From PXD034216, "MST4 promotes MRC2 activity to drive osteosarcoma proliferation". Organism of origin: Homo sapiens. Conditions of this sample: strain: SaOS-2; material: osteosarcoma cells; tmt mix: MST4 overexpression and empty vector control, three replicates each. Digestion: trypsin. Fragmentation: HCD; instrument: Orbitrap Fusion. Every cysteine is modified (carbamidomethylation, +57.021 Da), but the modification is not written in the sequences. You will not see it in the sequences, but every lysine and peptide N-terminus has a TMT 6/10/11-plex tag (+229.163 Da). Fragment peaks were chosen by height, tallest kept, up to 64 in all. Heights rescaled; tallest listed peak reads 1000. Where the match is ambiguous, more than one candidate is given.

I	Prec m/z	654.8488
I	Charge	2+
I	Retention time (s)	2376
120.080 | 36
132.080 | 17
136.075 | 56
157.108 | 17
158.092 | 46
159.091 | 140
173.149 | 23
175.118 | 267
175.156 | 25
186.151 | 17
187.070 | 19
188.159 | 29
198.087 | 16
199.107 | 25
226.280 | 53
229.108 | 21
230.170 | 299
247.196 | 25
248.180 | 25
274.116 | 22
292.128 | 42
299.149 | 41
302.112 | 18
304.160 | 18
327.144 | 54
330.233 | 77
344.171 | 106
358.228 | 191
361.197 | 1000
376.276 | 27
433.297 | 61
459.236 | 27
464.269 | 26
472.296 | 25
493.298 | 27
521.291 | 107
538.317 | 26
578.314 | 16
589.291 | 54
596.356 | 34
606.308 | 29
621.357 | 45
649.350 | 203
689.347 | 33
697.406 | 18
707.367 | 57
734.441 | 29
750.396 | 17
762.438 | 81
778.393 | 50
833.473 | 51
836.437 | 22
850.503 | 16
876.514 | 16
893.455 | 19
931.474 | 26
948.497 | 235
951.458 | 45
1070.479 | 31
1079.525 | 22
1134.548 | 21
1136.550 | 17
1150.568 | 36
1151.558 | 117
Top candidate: QYQLADWR
Assignment confidence: firm, 99%
Not ruled out: none
Precursor error: +0.4 ppm
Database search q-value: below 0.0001
Taxon: Homo sapiens
Measured neutral mass: 1307.683 Da
Annotation: {"136.075": "immonium Y", "157.108": "y1-H2O", "158.092": "y1-NH3", "159.091": "immonium W", "175.118": "y1", "187.070": "AD internal", "230.170": "whole tag", "274.116": "DW-CO internal", "292.128": "YQ internal", "302.112": "DW internal", "330.233": "a1", "344.171": "y2-NH3", "358.228": "b1", "361.197": "y2", "493.298": "a2", "521.291": "b2", "621.357": "a3", "649.350": "b3", "734.441": "a4", "762.438": "b4", "833.473": "b5", "931.474": "b6-NH3", "948.497": "b6", "951.458": "y7"}